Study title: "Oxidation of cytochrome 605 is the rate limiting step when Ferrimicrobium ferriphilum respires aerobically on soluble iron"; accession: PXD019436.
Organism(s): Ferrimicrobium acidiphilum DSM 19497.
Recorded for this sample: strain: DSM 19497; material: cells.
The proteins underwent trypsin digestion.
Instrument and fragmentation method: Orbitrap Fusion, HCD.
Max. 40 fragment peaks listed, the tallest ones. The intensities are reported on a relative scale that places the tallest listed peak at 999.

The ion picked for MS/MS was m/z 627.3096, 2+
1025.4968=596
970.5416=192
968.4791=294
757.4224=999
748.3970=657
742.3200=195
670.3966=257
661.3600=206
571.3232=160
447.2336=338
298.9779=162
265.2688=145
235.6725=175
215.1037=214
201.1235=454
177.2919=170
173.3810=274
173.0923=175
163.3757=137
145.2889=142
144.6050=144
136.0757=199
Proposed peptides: {"DLGGYSTISGQR": "very likely"}
Modifications: none
Chemical formula: C52H84N16O20
Calculated monoisotopic mass: 1252.6048 Da
Cleavages seen: 5 of 11
Protein match: Tyrosine-protein phosphatase (iphP1, A0A0D8FT30)
Residues: 21-32
Protein's organism: Ferrimicrobium acidiphilum
Neutral mass: 1252.605 Da
Stretches of unproven order: D1-L2, G4-Y5, T7-I8, S9-R12
Labelled peaks: 748.3970: y7, 1025.4968: y10, 201.1235: a2, 447.2336: y4, 968.4791: y9, 661.3600: y6, 136.0757: immonium Y